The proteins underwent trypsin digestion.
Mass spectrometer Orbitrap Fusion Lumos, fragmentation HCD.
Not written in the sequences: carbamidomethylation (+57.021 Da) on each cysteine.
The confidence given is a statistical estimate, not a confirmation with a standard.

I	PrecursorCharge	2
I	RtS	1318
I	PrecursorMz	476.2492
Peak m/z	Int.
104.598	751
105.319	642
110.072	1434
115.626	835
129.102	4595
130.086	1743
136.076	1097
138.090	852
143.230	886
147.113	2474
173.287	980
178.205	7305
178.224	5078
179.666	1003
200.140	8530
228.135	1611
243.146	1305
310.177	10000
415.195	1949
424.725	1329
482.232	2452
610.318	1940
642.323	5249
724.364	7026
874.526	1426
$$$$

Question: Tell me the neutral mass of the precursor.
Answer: The expression (m/z − 1.00728) × 2 evaluates to 950.484 Da.

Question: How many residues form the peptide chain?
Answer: It has 8 residues.

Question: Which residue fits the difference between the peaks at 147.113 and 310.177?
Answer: Gap: 163.064 | Match: tyrosine (Y) | Residue mass: 163.063

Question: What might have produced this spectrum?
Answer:
* NLNKGDYK, probability 99%

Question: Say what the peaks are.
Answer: y(1) (147.113), y(2) (310.177), y(5) (610.318), y(6) (724.364), b(2) (228.135), b(6) (642.323), y(1)-H2O (129.102), y(1)-NH3 (130.086), a(2) (200.140), int NK (243.146), int NKGD (415.195), immonium Y (136.076)

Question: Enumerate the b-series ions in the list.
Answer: b2 and b6.